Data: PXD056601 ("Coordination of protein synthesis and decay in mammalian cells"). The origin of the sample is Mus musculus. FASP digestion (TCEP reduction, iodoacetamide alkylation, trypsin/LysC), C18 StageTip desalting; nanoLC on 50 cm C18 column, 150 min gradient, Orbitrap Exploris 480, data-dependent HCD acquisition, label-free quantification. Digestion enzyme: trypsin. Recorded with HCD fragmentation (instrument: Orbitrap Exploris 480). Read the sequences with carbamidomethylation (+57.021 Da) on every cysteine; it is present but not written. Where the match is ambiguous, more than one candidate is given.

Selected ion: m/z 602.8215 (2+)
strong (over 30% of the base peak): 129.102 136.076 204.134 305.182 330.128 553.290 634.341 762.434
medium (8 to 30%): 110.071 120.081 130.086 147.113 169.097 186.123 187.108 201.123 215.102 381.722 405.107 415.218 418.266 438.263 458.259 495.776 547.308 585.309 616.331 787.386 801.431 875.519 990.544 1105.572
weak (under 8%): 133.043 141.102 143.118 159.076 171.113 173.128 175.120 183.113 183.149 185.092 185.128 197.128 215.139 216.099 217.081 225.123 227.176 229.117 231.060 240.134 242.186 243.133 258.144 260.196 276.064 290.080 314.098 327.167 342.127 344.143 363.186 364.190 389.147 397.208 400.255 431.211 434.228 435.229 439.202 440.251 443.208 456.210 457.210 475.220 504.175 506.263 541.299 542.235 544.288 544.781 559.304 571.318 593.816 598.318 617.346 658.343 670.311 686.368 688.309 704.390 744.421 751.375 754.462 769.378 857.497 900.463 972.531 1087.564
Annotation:
- 129.102: y1-18
- 330.128: b3
- 634.341: y6
- 762.434: y7
- 204.134: y2
- 553.290: y10^2
- 305.182: y3
- 147.113: y1
- 215.102: b2
- 187.108: a2
- 130.086: y1-17
- 495.776: y9^2
- 990.544: y9
- 438.263: y8^2
- 418.266: y4
- 1105.572: y10
- 201.123: int(DL-28)
- 875.519: y8
- 186.123: y2-18
- 381.722: y7^2
- 415.218: a4
- 616.331: y6-18
- 547.308: y5
- 787.386: b7
- 458.259: int(LKSE)
- 225.123: int(EL-18)
- 217.081: int(SE)
- 744.421: y7-18
- 242.186: int(LK)
- 443.208: b4
- 229.117: int(DL)
- 658.343: b6
- 231.060: int(DD)
- 431.211: int(SELT)
- 769.378: b7-18
- 344.143: int(DDL)
- 900.463: b8
- 593.816: prec-18^2
- 215.139: int(LT)
- 544.781: y10-17^2
- 159.076: int(TG)
- 544.288: y10-18^2
- 1087.564: y10-18
- 972.531: y9-18
- 400.255: y4-18
- 197.128: int(LT-18)
- 243.133: int(EL)
Possible identities:
1. VDDLKSELTGK (0.99)
Mods: none
Molecular formula: C51H89N13O20
Bond coverage: 10 of 10
Protein's organism: Mus musculus
Measured neutral mass: 1203.628 Da
Termini: one end was not made by the enzyme
Order not fixed by the main ion series: none